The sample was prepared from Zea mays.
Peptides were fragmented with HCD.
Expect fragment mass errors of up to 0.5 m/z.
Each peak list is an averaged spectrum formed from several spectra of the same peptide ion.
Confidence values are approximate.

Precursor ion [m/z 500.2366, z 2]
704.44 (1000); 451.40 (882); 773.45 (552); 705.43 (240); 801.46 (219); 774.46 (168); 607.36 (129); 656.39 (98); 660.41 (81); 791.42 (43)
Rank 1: KS(ph)PSFTPR (confidence 90%)
Modified residues: phosphorylation on S2; Formula: C41H67N12O15P; Monoisotopic mass: 998.4586 Da; Cleavages seen: 2 of 7; Order taken from the database: K1-S2, S4-R8
Assigned peaks: 451.40 -> prec-98(2+), 607.36 -> y5, 704.44 -> y6, 705.43 -> y6 iso1, 773.45 -> y7-98, 774.46 -> y7-98 iso1